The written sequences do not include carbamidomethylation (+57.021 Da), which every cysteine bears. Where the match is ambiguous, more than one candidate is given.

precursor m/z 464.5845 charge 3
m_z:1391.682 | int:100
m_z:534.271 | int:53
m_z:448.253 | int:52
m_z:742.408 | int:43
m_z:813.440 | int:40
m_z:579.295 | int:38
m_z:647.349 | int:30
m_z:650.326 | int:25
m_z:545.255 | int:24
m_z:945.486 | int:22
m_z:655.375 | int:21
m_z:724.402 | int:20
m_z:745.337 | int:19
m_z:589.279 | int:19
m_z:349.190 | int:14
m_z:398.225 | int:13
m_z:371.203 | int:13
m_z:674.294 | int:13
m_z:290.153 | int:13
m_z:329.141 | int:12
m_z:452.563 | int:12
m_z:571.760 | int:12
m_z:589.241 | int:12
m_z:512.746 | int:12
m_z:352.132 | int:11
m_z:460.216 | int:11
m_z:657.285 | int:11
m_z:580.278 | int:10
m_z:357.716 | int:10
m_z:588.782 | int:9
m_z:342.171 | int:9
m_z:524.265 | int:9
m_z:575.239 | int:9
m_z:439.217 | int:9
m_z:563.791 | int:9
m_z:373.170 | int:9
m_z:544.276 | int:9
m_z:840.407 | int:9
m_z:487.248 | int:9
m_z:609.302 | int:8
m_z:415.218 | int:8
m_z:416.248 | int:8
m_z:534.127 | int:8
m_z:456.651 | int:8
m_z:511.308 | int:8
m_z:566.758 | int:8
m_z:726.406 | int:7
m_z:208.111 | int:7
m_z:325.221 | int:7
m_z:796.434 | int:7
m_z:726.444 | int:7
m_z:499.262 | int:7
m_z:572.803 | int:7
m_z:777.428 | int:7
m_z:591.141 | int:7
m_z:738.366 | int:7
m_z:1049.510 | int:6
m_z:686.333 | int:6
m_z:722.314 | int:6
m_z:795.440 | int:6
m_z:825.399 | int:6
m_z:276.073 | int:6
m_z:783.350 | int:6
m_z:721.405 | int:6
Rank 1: KIQPTSSAMVSSR
Confidence: 0.90
Mods: none | Chemical formula: C57H102N18O20S | Error: +5.6 ppm | Matched intensity: 31% | Bonds covered: 5 of 12
Fragment ions:
mz,ion
290.153,y5++
373.170,int. PTSS
398.225,b8-H2O++
448.253,y4+
579.295,y5+
609.302,b12++
650.326,y6+
655.375,b6+
724.402,b7-H2O+
742.408,b7+
795.440,b8-H2O+
796.434,b8-NH3+
813.440,b8+

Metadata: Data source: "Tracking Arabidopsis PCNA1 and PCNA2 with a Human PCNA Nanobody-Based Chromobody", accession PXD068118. The sample was obtained from Arabidopsis thaliana. Experimental condition: material: flower buds; genotype: pPCNA1-PCNA1-TagRFP expressing; treatment: pull-down with RFP-Trap; extract: formaldehyde cross-linked RFP-Trap immunoprecipitate. Proteolytic enzyme: trypsin. Tandem mass spectra were obtained on timsTOF Pro 2.